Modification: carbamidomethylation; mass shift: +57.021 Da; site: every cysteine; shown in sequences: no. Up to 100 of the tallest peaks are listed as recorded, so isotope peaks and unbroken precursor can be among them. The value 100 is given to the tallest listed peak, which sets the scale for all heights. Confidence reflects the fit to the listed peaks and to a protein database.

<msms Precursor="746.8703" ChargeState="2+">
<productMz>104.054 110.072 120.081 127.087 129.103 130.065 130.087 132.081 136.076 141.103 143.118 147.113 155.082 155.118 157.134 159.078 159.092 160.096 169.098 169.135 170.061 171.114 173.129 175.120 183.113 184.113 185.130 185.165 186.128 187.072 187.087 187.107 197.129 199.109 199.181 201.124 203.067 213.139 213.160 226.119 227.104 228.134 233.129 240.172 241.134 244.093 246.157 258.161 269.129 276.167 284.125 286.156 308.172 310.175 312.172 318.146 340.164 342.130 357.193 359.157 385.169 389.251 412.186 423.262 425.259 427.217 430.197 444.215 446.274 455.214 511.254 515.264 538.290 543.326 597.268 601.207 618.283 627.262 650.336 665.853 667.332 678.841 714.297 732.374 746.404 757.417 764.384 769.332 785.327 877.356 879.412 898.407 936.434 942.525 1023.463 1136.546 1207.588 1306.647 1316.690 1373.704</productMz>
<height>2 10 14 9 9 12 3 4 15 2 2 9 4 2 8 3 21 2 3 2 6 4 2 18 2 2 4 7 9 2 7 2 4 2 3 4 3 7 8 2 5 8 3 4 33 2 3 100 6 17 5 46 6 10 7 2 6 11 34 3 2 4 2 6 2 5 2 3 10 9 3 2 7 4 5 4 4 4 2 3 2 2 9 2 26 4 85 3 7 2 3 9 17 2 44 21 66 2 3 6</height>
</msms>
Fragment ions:
m/z 129.103: y1-18
m/z 130.087: y1-17
m/z 136.076: immonium Y
m/z 143.118: internal VA-28
m/z 147.113: y1
m/z 157.134: internal AL-28
m/z 159.092: immonium W
m/z 160.096: immonium W+i
m/z 171.114: internal VA
m/z 173.129: internal LS-28
m/z 183.113: internal LS-18
m/z 185.130: internal AL
m/z 199.109: internal PE-28
m/z 201.124: internal LS
m/z 227.104: internal PE
m/z 258.161: a2
m/z 286.156: b2
m/z 310.175: y2
m/z 342.130: internal DPE
m/z 357.193: b3
m/z 423.262: y3
m/z 455.214: internal PEDI
m/z 538.290: y4
m/z 667.332: y5
m/z 764.384: y6
m/z 879.412: y7
m/z 936.434: y8
m/z 1023.463: y9
m/z 1136.546: y10
m/z 1207.588: y11
m/z 1306.647: y12
Proposed peptides:
1. WVALSGDPEDIYK (high, 99%)
Explained intensity: 59%
Bond coverage: 12 of 12
Measured neutral mass: 1491.726 Da

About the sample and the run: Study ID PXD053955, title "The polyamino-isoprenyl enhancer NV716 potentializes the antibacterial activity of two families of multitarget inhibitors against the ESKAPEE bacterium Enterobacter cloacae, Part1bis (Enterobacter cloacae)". The specimen is from Enterobacter cloacae. Sample conditions: strain: ATCC 23355; material: cell lysate; extract: streptavidin enrichment of click-labelled proteins. Enzyme: trypsin. MS/MS acquired on Q Exactive Plus. Note that fragments of known charge are reported as if singly charged.